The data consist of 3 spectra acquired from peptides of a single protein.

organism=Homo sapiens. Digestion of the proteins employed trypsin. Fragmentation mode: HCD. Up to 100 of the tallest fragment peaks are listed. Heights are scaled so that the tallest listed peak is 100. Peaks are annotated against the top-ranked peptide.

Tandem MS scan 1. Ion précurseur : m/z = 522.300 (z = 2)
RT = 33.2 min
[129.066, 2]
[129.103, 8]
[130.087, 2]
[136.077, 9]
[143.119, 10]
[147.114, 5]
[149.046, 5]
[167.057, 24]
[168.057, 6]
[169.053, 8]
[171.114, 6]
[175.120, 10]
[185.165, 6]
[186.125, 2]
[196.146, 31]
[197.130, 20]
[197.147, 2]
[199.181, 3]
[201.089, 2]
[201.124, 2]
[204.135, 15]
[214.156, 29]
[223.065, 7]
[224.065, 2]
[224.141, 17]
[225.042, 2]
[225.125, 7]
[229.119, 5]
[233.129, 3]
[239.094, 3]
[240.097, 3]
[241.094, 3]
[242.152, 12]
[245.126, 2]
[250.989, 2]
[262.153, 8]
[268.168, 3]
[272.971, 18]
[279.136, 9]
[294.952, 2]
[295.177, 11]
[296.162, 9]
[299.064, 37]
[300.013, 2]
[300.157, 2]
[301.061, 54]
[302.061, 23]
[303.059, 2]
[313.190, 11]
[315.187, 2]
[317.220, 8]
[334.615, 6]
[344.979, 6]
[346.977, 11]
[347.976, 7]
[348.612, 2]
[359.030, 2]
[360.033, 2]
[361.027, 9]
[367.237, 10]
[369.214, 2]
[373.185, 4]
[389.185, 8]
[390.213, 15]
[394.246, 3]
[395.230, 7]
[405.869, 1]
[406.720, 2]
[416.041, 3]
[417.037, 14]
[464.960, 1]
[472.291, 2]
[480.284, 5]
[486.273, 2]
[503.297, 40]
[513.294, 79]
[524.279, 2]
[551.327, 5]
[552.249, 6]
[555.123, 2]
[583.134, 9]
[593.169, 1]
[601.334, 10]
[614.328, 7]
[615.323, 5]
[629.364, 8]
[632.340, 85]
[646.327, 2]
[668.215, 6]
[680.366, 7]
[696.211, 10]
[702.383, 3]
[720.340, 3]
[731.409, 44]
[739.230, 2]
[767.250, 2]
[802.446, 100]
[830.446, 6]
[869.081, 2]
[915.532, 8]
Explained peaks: {"175.120": "y1 +R", "262.153": "y2 +S", "390.213": "y3 +Q", "503.297": "y4 +L", "632.340": "y5 +E", "731.409": "y6 +V", "802.446": "y7 +A", "915.532": "y8 +L", "242.152": "b2 +QL", "313.190": "b3 +A", "245.126": "y2-17", "373.185": "y3-17", "486.273": "y4-17", "614.328": "y5-18", "224.141": "b2-18", "225.125": "b2-17", "295.177": "b3-18", "296.162": "b3-17", "394.246": "b4-18", "395.230": "b4-17", "524.279": "b5-17", "214.156": "a2", "513.294": "parent-18^2+", "143.119": "int. AV-28", "171.114": "int. AV", "201.124": "int. VE-28", "229.119": "int. VE", "300.157": "int. AVE"}
Candidates:
1. QLAVELQSR, probability 0.99

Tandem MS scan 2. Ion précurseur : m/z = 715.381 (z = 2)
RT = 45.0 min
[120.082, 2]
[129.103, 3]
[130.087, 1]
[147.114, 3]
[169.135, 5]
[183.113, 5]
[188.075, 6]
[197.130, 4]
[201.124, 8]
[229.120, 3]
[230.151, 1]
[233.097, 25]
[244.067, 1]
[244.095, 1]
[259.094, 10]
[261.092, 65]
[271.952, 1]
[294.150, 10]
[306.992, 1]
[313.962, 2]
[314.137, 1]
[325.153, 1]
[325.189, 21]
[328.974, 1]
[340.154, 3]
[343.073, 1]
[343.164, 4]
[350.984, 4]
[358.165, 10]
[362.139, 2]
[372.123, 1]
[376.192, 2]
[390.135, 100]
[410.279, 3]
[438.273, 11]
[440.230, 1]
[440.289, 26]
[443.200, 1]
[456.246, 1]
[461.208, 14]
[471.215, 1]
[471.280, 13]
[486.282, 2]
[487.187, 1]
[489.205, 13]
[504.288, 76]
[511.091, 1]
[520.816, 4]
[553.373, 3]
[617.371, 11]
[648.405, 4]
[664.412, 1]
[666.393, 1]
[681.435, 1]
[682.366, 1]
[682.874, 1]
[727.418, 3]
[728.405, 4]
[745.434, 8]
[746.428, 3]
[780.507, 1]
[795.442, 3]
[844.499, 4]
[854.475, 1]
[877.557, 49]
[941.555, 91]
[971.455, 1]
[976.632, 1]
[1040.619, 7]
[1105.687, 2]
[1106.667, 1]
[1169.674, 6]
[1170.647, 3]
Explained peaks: {"147.114": "y1 +K", "294.150": "y2 +M[Oxidation]", "504.288": "y4 +PI", "617.371": "y5 +I", "745.434": "y6 +Q", "844.499": "y7 +V", "941.555": "y8 +P", "471.280": "y8^2+", "1040.619": "y9 +V", "520.816": "y9^2+", "1169.674": "y10 +E", "261.092": "b2 +ME", "390.135": "b3 +E", "489.205": "b4 +V", "129.103": "y1-18", "130.087": "y1-17", "230.151": "y2-64", "440.289": "y4-64", "553.373": "y5-64", "681.435": "y6-64", "728.405": "y6-17", "780.507": "y7-64", "877.557": "y8-64", "372.123": "b3-18", "233.097": "a2", "362.139": "a3", "461.208": "a4", "169.135": "int. VP-28", "197.130": "int. VP", "201.124": "int. EV-28", "229.120": "int. EV", "259.094": "int. EE", "325.189": "int. PVQ", "340.154": "int. EEV-18", "358.165": "int. EEV", "438.273": "int. PVQI"}
Candidates:
1. MEEVPVQIPIM[Oxidation]K, probability 0.99

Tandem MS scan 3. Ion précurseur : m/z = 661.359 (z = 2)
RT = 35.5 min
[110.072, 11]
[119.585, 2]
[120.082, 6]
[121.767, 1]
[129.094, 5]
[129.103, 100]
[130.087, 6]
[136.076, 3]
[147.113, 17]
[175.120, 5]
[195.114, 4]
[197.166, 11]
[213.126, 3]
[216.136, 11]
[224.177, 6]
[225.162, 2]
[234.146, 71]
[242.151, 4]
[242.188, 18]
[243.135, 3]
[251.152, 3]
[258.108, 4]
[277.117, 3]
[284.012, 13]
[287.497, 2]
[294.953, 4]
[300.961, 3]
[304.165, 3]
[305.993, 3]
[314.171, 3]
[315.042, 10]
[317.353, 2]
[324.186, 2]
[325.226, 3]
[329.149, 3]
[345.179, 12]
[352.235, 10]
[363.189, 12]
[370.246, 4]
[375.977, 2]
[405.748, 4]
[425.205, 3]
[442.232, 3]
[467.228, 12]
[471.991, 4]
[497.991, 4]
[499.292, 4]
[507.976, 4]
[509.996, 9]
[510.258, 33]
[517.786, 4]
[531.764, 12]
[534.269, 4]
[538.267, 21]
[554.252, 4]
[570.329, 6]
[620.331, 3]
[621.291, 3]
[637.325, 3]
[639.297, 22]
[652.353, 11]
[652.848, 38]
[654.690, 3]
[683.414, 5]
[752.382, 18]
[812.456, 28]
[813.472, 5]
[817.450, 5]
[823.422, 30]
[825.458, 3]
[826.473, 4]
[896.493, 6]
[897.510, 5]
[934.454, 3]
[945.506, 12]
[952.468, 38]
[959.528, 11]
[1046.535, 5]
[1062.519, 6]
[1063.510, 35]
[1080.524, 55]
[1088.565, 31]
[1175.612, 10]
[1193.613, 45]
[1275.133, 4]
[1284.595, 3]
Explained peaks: {"147.113": "y1 +K", "234.146": "y2 +S", "363.189": "y3 +E", "510.258": "y4 +F", "639.297": "y5 +E", "752.382": "y6 +L", "823.422": "y7 +A", "952.468": "y8 +E", "1080.524": "y9 +Q", "1193.613": "y10 +L", "242.188": "b2 +KL", "370.246": "b3 +Q", "499.292": "b4 +E", "570.329": "b5 +A", "683.414": "b6 +L", "812.456": "b7 +E", "959.528": "b8 +F", "1088.565": "b9 +E", "1175.612": "b10 +S", "129.103": "y1-18", "130.087": "y1-17", "216.136": "y2-18", "345.179": "y3-18", "621.291": "y5-18", "934.454": "y8-18", "1062.519": "y9-18", "1063.510": "y9-17", "531.764": "y9-18^2+", "224.177": "b2-18", "225.162": "b2-17", "352.235": "b3-18", "652.353": "parent-18^2+", "652.848": "parent-17^2+", "242.151": "int. LQ", "243.135": "int. LE", "258.108": "int. QE", "277.117": "int. EF", "314.171": "int. EAL", "329.149": "int. QEA", "442.232": "int. LQEA", "120.082": "imm F"}
Candidates:
1. KLQEALEFESK, probability 0.99

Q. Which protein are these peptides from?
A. Dachshund homolog 2 (DACH2, Q96NX9).

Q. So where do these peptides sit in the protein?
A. MEEVPVQIPIMK (413-424), QLAVELQSR (504-512), KLQEALEFESK (528-538).

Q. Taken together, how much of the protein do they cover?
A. Sequence coverage is 5% (32 of 599 residues).